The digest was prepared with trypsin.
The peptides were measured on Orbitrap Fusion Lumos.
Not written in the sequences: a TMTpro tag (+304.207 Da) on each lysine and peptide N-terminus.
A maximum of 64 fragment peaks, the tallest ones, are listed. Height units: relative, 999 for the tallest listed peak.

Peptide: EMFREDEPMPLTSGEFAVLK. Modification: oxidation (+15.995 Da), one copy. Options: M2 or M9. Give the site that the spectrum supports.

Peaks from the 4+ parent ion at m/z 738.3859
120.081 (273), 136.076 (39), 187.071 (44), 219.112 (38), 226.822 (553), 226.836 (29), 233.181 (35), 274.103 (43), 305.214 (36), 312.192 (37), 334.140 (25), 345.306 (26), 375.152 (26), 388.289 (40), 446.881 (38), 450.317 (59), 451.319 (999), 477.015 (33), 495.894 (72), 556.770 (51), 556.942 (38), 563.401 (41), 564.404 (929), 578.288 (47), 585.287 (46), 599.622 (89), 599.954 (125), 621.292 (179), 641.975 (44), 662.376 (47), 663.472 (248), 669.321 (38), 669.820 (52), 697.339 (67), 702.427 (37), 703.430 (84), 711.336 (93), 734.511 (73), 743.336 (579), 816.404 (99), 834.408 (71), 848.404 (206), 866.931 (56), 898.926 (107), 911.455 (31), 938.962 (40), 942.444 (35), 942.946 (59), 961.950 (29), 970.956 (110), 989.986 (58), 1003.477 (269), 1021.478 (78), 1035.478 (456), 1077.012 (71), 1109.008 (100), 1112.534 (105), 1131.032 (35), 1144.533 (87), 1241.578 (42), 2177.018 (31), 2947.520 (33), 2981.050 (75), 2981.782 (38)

The answer is M9, corresponding to EMFREDEPM[+15.9949]PLTSGEFAVLK. b7²⁺ at 621.292, b8²⁺ at 669.820 and b6 at 1112.534: consistent with M9, not with M2.

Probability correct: 99%
Peak annotations:
mz,ion
451.319,y1
564.404,y2
743.336,b9²⁺
1035.478,b15²⁺
120.081,immonium F
663.472,y3
848.404,b11²⁺
621.292,b7²⁺
970.956,b14²⁺
898.926,b12²⁺
1112.534,b6
1109.008,b16²⁺
1144.533,b17²⁺
734.511,y4
942.946,b13²⁺ isotope
669.820,b8²⁺
556.770,b6²⁺
585.287,int. PLTSGE
187.071,int. GE
274.103,int. SGE
1241.578,b7
219.112,int. FA
312.192,int. PLT
305.214,tag ion
942.444,b13²⁺
961.950,b14-H2O²⁺
375.152,int. TSGE
334.140,int. GEF